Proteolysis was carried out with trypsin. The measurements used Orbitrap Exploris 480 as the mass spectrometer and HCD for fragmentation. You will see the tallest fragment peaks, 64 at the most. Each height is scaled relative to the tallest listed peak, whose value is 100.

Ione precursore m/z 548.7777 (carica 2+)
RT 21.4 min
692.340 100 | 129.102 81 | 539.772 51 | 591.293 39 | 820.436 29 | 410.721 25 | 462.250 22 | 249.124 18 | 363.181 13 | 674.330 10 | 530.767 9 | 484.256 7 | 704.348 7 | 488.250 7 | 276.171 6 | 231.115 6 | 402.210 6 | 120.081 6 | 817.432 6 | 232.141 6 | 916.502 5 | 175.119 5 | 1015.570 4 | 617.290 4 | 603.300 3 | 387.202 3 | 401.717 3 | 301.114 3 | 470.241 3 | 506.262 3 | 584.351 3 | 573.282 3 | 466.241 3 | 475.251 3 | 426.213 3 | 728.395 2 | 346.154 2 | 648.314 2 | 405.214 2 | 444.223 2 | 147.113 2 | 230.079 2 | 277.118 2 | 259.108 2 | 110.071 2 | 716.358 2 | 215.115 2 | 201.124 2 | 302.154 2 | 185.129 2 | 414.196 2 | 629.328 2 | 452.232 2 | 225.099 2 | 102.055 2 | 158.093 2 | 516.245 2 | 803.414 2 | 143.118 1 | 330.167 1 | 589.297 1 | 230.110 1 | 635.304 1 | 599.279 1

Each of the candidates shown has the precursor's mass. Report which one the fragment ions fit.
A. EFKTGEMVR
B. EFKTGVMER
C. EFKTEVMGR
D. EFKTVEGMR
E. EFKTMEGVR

Option C. For the b and y ions, the match counts are 9 for A, 9 for B, 13 for C, 10 for D and 9 for E.

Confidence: 0.99
Peak labels: {"175.119": "y1", "232.141": "y2", "363.181": "y3", "462.250": "y4", "591.293": "y5", "692.340": "y6", "820.436": "y7", "410.721": "y7++", "484.256": "y8++", "277.118": "b2", "405.214": "b3", "506.262": "b4", "635.304": "b5", "158.093": "y1-NH3", "215.115": "y2-NH3", "346.154": "y3-NH3", "573.282": "y5-H2O", "674.330": "y6-H2O", "803.414": "y7-NH3", "401.717": "y7-H2O++", "402.210": "y7-NH3++", "475.251": "y8-H2O++", "259.108": "b2-H2O", "387.202": "b3-H2O", "488.250": "b4-H2O", "617.290": "b5-H2O", "716.358": "b6-H2O", "102.055": "a1", "249.124": "a2", "539.772": "parent-H2O++", "231.115": "int VM", "276.171": "int FK", "330.167": "int TEV", "120.081": "Imm-F"}